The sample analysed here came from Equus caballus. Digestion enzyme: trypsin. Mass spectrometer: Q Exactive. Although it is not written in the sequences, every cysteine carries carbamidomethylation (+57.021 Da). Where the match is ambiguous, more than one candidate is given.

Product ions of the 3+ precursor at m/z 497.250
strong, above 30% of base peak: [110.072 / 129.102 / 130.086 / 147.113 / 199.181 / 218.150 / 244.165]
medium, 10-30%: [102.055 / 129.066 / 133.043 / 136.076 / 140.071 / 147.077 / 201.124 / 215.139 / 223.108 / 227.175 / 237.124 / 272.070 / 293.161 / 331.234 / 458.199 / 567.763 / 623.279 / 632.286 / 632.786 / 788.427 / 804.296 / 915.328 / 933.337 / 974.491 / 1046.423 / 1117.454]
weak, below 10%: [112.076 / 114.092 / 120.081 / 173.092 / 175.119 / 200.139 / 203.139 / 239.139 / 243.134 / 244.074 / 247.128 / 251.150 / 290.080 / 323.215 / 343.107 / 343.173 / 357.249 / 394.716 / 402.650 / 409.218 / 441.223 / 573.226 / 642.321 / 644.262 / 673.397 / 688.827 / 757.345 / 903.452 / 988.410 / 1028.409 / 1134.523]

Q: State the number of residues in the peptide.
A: It contains 13 residues.

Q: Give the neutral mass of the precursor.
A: A neutral mass of 1488.728 Da follows from (m/z − 1.00728) × 3.

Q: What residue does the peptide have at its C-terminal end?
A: K, that is, lysine.

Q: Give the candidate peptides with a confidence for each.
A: LLECADDRADLAK 0.99

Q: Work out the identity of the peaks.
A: Imm-E (102.055), y1-18 (129.102), y1-17 (130.086), Imm-C(cam) (133.043), y1 (147.113), a2 (199.181), y2-18 (200.139), y2-17 (201.124), int LE-28 (215.139), y2 (218.150), b2 (227.175), int LE (243.134), int EC-18 (272.070), int EC (290.080), y3 (331.234), int DRA (343.173), y7^2+ (394.716), int ADDR (458.199), y10^2+ (567.763), y11-18^2+ (623.279), y11^2+ (632.286), y11^2+ 13C (632.786), y6 (673.397), y12^2+ (688.827), y7 (788.427), y8 (903.452), y9 (974.491), y10 (1134.523)

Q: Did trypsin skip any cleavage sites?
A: The sequence shows 1: after R8.

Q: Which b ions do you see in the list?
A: b2.